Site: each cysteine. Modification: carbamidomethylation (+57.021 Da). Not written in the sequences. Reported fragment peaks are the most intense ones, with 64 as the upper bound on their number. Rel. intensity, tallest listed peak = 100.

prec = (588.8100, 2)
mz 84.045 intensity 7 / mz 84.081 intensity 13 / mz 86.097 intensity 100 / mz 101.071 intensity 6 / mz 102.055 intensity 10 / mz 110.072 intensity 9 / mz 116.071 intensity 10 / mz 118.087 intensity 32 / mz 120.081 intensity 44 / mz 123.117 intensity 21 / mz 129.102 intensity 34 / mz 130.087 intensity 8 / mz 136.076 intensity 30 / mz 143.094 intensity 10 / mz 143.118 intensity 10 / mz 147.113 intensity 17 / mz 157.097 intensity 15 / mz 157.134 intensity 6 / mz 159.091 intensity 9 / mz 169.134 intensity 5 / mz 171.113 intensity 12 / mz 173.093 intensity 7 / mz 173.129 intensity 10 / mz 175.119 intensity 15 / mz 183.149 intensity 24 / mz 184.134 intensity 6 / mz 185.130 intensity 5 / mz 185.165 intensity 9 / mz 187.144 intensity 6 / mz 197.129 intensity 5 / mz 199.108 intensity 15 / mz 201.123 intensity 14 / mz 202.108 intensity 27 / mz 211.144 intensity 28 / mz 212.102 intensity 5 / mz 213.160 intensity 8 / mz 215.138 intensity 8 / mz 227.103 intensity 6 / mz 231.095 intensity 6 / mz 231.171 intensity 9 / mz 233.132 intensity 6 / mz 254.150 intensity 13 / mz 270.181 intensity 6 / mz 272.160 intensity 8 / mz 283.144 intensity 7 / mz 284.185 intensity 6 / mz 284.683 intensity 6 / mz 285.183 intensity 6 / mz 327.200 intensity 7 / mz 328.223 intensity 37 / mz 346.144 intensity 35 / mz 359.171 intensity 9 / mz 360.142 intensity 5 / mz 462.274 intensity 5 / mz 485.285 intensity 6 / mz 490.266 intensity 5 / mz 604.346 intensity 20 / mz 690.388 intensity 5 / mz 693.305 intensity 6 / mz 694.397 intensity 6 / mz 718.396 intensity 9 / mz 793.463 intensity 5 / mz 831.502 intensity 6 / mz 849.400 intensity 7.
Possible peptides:
#1 GVIGYTEEPLV (99%)
Matched intensity: 37%; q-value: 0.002; Taxon: Ectocarpus siliculosus; Measured neutral mass: 1175.605 Da; Termini: one end was not made by the enzyme
Interpreted peaks:
| m/z | ion |
|---|---|
| 84.05 | E-H2O immonium |
| 86.10 | L/I immonium |
| 102.06 | E immonium |
| 118.09 | y1 |
| 129.10 | a2 |
| 136.08 | Y immonium |
| 157.10 | b2 |
| 213.16 | y2-H2O |
| 231.17 | y2 |
| 270.18 | b3 |
| 327.20 | b4 |
| 328.22 | y3 |
| 360.14 | internal TEE |
| 462.27 | a5 |
| 490.27 | b5 |
| 849.40 | b8 |

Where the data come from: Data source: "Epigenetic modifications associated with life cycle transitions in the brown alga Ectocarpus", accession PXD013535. Derived from Ectocarpus siliculosus. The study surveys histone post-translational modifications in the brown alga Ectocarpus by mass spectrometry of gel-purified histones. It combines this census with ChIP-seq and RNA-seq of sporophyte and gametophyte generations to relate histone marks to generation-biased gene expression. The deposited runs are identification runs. Sample conditions: strain: Ec32; material: histones from isolated nuclei; extract: acid-extracted histones, SDS-PAGE gel band, protease digest. Enzyme: trypsin. Acquisition: HCD on Q Exactive HF-X.